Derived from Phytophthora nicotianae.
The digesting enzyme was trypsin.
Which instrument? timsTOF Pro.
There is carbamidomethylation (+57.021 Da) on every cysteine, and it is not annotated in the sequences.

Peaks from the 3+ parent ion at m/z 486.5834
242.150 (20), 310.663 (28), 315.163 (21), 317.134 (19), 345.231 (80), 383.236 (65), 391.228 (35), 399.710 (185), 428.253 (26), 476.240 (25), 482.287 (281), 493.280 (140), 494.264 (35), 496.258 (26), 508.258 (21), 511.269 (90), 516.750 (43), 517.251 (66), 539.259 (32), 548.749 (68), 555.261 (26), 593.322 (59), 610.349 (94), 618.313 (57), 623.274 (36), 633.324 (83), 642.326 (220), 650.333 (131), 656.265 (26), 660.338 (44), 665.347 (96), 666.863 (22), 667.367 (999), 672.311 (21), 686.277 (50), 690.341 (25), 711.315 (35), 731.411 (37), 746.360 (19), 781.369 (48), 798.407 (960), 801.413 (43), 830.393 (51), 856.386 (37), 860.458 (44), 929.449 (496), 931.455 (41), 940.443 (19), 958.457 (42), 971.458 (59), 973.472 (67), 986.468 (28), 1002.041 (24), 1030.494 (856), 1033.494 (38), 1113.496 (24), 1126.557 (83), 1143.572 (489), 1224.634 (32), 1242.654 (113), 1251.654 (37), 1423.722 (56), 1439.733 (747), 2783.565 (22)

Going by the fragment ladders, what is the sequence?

The neutral mass is 1456.728 Da for the 3+ precursor at m/z 486.5834.

The y ladder begins at 19.018 (water plus a proton) and is read from the C-terminus:
y? 345.231: +326.213 = a stretch that the mass alone does not identify
y? 482.287: +137.056 = H
y? 610.349: +128.062 = Q
y? 667.367: +57.018 = G
y? 798.407: +131.040 = M
y? 929.449: +131.042 = M
y? 1030.494: +101.045 = T
y? 1143.572: +113.078 = L/I
y? 1242.654: +99.082 = V
Step from the final y ion to the whole peptide (MH+): 215.08 = tentatively N + T, or Q + S, order unknown

b series (read from the N-terminus; start 1.007, a proton):
b? 315.163: +314.156 = tentatively K + W, or Q + W, order unknown
b? 428.253: +113.090 = L/I
b? 660.338: +232.085 = tentatively M + T, order unknown

Sequence with mass gaps: [gap 215.08]VLTMMGQH[gap 326.213]. L is written for L/I.

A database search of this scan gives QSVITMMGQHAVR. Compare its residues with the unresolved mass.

QS weighs 215.091, for the gap of 215.08.
AVR weighs 326.207, for the gap of 326.213.
Its calculated mass is 1456.728 Da, and the precursor gives 1456.728.

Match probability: 99%
Labelled peaks: y3 at 345.231, y4 at 482.287, y5 at 610.349, y6 at 667.367, y7 at 798.407, y7++ at 399.710, y8 at 929.449, y9 at 1030.494, y10 at 1143.572, y11 at 1242.654, y12++ at 665.347, b3 at 315.163, b4 at 428.253, b6 at 660.338, b10 at 1113.496, b12++ at 642.326, y5-NH3 at 593.322, y6-NH3 at 650.333, y7-NH3 at 781.369, y10-NH3 at 1126.557, y11-H2O at 1224.634, b8-H2O at 830.393, b9-H2O at 958.457, b10-NH3++ at 548.749, b12-H2O++ at 633.324